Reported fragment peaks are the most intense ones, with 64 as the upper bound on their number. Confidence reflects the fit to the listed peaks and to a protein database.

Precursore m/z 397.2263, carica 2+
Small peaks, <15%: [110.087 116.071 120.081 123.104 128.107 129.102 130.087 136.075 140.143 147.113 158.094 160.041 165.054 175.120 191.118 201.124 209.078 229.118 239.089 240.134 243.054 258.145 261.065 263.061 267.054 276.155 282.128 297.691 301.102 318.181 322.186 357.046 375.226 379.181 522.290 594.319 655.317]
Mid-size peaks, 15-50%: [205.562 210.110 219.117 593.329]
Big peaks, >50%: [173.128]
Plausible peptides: {"SIAFVEK": "99%"}
Precursor mass error: -0.1 ppm
Share of listed intensity explained: 57%
Bonds covered: 5 of 6
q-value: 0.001
From protein: DNA helicase (PFDSM3638_09290, A0A5C0XT38)
Residues: 429-435
Residues whose order the peaks leave open: S1-I2
Fragment matches:
| m/z | ion |
|---|---|
| 120.081 | imm. F |
| 129.102 | y1-18 |
| 130.087 | y1-17 |
| 147.113 | y1 |
| 173.128 | a2 |
| 201.124 | b2 |
| 229.118 | int. VE |
| 258.145 | y2-18 |
| 276.155 | y2 |
| 318.181 | int. AFV |
| 375.226 | y3 |
| 522.290 | y4 |
| 593.329 | y5 |

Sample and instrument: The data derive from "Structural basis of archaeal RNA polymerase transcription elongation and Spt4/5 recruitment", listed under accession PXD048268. organism=Pyrococcus furiosus. Sample details: strain: HisOnly; material: His-tag affinity eluate from cell lysate; genotype: plasmid expressing 6xHis-tag only; treatment: pulldown bait: His-tag only (control); time: 12 hours growth; medium: half-strength SME with yeast extract, peptone, pyruvate; setting: 95 °C, anaerobic. The protein sample was treated with trypsin for digestion. Spectrometer: Q Exactive HF.